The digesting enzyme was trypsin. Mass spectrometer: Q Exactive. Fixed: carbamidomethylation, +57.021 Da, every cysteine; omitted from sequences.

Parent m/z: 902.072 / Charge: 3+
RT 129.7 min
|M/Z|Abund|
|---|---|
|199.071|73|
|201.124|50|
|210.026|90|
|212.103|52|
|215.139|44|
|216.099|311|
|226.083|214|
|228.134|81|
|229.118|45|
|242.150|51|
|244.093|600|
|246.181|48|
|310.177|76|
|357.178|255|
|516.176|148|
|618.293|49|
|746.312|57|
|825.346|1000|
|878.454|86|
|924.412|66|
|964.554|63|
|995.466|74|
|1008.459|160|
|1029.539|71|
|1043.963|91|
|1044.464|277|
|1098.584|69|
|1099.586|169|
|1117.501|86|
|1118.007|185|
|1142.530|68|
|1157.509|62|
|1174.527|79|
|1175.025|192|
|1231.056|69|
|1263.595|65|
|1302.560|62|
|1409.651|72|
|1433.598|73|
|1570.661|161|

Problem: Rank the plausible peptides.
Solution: NELNFAANFLHMCFAVPCEEYK - 99%

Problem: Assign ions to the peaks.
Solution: y2 (310.177) | y6 (825.346) | y7 (924.412) | y8 (995.466) | y9 (1142.530) | y10 (1302.560) | y11 (1433.598) | y12 (1570.661) | y16++ (1008.459) | y17++ (1043.963) | y18++ (1117.501) | y19++ (1174.527) | y20++ (1231.056) | b2 (244.093) | b3 (357.178) | b5 (618.293) | b2-H2O (226.083) | a2 (216.099) | LN internal (228.134) | PCEE internal (516.176) | y18++ iso1 (1118.007) | y19++ iso1 (1175.025)

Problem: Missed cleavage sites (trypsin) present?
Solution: Missed sites: 0.